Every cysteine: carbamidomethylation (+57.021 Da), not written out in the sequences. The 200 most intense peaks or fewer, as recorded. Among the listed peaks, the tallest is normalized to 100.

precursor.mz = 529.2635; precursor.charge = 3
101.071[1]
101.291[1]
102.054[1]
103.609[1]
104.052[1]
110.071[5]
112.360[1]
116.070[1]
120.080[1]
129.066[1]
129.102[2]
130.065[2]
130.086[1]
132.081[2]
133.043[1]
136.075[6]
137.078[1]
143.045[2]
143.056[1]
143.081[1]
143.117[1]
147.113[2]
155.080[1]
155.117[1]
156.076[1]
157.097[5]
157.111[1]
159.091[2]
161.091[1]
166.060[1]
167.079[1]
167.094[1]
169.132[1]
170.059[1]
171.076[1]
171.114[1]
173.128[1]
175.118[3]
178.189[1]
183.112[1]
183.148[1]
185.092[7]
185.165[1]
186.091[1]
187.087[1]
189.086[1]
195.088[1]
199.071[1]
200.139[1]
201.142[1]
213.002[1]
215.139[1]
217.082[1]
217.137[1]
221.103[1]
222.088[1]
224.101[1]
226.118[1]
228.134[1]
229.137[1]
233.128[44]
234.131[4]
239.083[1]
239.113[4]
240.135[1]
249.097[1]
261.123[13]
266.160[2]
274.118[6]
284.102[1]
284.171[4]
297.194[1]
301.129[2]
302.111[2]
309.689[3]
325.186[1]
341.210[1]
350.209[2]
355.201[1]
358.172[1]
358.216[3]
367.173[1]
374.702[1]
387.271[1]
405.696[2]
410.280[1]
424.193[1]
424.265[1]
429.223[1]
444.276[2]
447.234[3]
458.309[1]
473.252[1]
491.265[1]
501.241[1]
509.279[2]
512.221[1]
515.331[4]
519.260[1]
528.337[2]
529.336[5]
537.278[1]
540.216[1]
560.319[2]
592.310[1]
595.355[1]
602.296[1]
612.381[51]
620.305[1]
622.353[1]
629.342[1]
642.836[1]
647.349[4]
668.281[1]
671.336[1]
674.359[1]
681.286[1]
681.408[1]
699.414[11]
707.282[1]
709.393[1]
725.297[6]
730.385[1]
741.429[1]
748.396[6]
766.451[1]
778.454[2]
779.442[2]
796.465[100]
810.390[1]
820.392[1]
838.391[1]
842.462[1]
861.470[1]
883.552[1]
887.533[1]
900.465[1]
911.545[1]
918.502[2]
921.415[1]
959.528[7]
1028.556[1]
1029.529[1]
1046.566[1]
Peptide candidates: {"DWTHQGITSLYHK": "99%"}
Molecular formula: C72H104N20O21 | Monoisotopic mass: 1584.7685 Da | Mass error: +0.1 ppm | Backbone bonds with an ion: 11 of 12 | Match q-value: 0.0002 | Order not fixed by the main ion series: D1-W2
Annotation:
ion	m/z
y1+	147.113
y2+	284.171
y3+	447.234
y4+	560.319
y5+	647.349
y6+	748.396
y6++	374.702
y8+	918.502
y9+	1046.566
y10++	592.310
y11++	642.836
b2+	302.111
b4+	540.216
b5+	668.281
b6+	725.297
b7+	838.391
y1-H2O+	129.102
y1-NH3+	130.086
y2-H2O+	266.160
y3-H2O+	429.223
y5-H2O+	629.342
y6-H2O+	730.385
y9-H2O+	1028.556
y9-NH3+	1029.529
b2-H2O+	284.102
b6-H2O+	707.282
b8-H2O+	921.415
a2+	274.118
a4+	512.221
a7+	810.390
imm(Q)	101.071
imm(H)	110.071
imm(Y)	136.075
imm(W)	159.091
imm(Y) M+1	137.078

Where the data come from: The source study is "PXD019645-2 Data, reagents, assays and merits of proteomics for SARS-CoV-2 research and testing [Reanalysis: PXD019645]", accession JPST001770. The protein sample was treated with trypsin for digestion. Instrument | Orbitrap Fusion Lumos.